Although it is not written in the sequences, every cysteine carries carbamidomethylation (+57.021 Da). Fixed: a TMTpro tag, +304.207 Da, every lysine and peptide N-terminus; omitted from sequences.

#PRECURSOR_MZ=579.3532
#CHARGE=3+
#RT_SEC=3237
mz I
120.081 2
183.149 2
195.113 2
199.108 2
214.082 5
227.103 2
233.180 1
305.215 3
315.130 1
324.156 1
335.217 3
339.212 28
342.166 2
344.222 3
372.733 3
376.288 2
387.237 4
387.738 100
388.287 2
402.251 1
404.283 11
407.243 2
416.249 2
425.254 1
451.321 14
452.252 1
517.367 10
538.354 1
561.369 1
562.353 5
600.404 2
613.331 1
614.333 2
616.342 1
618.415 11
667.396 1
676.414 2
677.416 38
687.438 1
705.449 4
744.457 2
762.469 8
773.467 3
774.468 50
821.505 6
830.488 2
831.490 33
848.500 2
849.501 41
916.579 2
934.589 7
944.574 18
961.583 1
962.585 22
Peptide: VLTSGSLPPEK (99%)
PTMs: only the fixed ones | Molecular formula: C66[13C]14H136N14[15N]4O23 | Calculated mass: 1735.0377 Da | Intensity explained: 89% | Cleavages seen: 9 of 10 | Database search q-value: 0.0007
Labelled peaks: 195.113 -> internal PP | 199.108 -> internal PE-CO | 227.103 -> internal PE | 305.215 -> tag ion | 324.156 -> internal PPE | 339.212 -> y3++ | 376.288 -> a1+ | 387.738 -> y4++ | 404.283 -> b1+ | 451.321 -> y1+ | 517.367 -> b2+ | 562.353 -> y2-H2O+ | 600.404 -> b3-H2O+ | 618.415 -> b3+ | 677.416 -> y3+ | 687.438 -> b4-H2O+ | 705.449 -> b4+ | 744.457 -> b5-H2O+ | 762.469 -> b5+ | 774.468 -> y4+ | 821.505 -> a6+ | 831.490 -> b6-H2O+ | 849.501 -> b6+ | 934.589 -> a7+ | 944.574 -> b7-H2O+ | 962.585 -> b7+

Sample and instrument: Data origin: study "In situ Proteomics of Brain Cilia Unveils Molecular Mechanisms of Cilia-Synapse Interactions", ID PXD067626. In terms of species, the sample is from Mus musculus. Digestion enzyme: trypsin. Fragmentation used: HCD.